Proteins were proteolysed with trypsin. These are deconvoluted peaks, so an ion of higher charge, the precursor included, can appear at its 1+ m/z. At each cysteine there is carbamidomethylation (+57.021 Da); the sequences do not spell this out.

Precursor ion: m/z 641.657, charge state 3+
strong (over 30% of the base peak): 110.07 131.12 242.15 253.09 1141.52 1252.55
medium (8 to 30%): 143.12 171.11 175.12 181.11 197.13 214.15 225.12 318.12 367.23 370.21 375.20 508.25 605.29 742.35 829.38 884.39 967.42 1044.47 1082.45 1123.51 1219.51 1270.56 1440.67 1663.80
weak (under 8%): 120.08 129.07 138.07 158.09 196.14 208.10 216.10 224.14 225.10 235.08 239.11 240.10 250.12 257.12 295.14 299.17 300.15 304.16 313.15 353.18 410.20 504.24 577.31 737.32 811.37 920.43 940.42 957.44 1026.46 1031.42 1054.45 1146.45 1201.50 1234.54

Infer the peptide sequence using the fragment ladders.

The 3+ precursor at m/z 641.657 corresponds to a neutral mass of 1921.949 Da.

y fragments, read from the C-terminus, starting with one water and one proton (19.018):
y1 175.12: +156.10 = R
y2 304.16: +129.04 = E
y3 375.20: +71.04 = A
y4 504.24: +129.04 = E
y5 605.29: +101.05 = T
y6 742.35: +137.06 = H
y7 829.38: +87.03 = S
y8 957.44: +128.06 = Q
y9 1044.47: +87.03 = S
y10 1141.52: +97.05 = P
y11 1270.56: +129.04 = E
y13 1440.67: +170.11 = a gap (could be A + V, or G + L/I, in either order)
Step from the final y ion to the whole peptide (MH+): 482.29 = a stretch that the mass alone does not identify

The b ions, taken from the N-terminus, build up from a proton (1.007):
b2 242.15: +241.14 = a gap (could be L/I + Q, in either order)
b3 370.21: +128.06 = Q

Given the precursor mass, the b ion at 370.21 and the y ion at 1440.67 break bonds that are 113.08 apart: L/I

Partial sequence: <241.14>QL<170.11>EPSQSHTEAER. Each L may be isoleucine.

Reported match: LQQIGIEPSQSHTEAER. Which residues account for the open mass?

LQ accounts for the 241.14 gap (calc. 241.143).
GI accounts for the 170.11 gap (calc. 170.106).
Peptide mass: 1921.949 Da (calculated).

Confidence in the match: 99%
Explained peaks:
ion	m/z
imm(H)	110.07
int. IG-CO	143.12
y1-NH3	158.09
int. IG	171.11
y1	175.12
a2	214.15
int. SQ	216.10
b2-H2O	224.14
int. SH	225.10
b2-NH3	225.12
int. HT	239.11
b2	242.15
int. QQ	257.12
int. PSQ-H2O	295.14
int. QIG	299.17
int. GIE	300.15
y2	304.16
int. PSQ	313.15
b3-NH3	353.18
b3	370.21
y3	375.20
y4	504.24
y5	605.29
y6	742.35
y7-H2O	811.37
y7	829.38
y8-NH3	940.42
y8	957.44
y9-H2O	1026.46
y9	1044.47
y10-H2O	1123.51
y10	1141.52
y11-H2O	1252.55
y11	1270.56
y13	1440.67
y15-H2O	1663.80